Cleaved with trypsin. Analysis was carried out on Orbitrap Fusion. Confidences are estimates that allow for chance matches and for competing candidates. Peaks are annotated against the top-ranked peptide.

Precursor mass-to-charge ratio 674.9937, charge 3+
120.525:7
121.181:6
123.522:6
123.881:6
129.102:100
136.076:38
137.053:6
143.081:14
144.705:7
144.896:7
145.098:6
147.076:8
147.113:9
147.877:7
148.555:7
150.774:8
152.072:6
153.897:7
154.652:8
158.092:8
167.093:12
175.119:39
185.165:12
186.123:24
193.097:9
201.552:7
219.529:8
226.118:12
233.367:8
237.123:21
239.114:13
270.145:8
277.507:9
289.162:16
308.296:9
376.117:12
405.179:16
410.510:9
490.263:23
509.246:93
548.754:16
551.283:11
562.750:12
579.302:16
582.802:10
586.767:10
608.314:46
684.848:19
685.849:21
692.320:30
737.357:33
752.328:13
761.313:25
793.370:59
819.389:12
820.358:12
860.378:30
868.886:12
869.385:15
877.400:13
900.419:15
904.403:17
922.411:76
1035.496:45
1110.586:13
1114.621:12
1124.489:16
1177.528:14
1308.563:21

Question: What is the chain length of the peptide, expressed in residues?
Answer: Number of residues: 18.

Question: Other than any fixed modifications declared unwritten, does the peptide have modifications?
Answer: None.

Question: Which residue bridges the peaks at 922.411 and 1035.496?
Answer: The spacing comes out at 113.085. That corresponds to leucine or isoleucine (L/I), residue mass 113.084.

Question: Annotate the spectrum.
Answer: 175.119 y1 +R | 490.263 y4 +ISD | 692.320 y6 +SD | 793.370 y7 +T | 922.411 y8 +E | 1035.496 y9 +I | 819.389 y14(2+) | 143.081 b2 +AA | 761.313 b7 | 860.378 b8 +V | 551.283 b10(2+) +KI | 158.092 y1-17 | 237.123 y4-17(2+) | 904.403 y8-18 | 509.246 y9-18(2+) | 376.117 MED internal

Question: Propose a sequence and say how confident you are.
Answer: AADKMEDVKIETSDISDR - very strong, 99%

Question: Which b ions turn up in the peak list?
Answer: b2, b7, b8 and b10.

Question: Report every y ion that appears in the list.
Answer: y1, y4, y6, y7, y8, y9 and y14.

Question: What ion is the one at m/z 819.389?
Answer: For m/z 819.389, the assignment is y14(2+): the last 14 residues (MEDVKIETSDISDR), charge 2+.

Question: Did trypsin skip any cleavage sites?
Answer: No cut occurred after K4 and K9, so the count is 2.